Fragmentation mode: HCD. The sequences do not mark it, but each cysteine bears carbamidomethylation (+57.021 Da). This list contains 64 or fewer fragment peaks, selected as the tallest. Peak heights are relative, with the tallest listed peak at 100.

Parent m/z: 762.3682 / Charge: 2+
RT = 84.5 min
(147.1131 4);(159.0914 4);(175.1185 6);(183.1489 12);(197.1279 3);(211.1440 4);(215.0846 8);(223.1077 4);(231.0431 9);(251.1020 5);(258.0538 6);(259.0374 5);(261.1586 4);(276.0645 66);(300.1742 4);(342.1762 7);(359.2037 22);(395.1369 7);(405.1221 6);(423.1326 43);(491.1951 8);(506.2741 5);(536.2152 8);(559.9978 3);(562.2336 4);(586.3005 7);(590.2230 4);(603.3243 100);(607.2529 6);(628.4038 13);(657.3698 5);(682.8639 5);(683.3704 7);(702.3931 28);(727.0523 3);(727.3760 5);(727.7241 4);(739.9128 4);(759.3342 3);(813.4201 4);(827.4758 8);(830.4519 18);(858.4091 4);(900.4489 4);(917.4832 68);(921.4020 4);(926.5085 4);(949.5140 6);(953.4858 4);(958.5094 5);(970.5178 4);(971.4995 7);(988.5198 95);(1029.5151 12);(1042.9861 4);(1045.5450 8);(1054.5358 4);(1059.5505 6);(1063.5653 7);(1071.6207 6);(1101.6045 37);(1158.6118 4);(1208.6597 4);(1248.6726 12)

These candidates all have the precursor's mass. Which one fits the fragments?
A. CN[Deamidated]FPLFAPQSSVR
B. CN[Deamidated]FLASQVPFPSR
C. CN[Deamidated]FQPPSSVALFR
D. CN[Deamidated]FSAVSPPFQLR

Answer: B
Compare the matched b and y ions: 5 for A, 14 for B, 5 for C and 5 for D.

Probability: 99%
Peaks accounted for: y1 = 175.12, int. VP = 197.13, b2-18 = 258.05, b2-17 = 259.04, int. FL = 261.16, b2 = 276.06, y3-17 = 342.18, y3 = 359.20, a3 = 395.14, b3-18 = 405.12, b3 = 423.13, y4 = 506.27, b4 = 536.22, y5-17 = 586.30, b5-17 = 590.22, y5 = 603.32, b5 = 607.25, y6 = 702.39, y7-17 = 813.42, y7 = 830.45, y8-17 = 900.45, y8 = 917.48, y9-18 = 970.52, y9-17 = 971.50, y9 = 988.52, y10 = 1101.60, y11 = 1248.67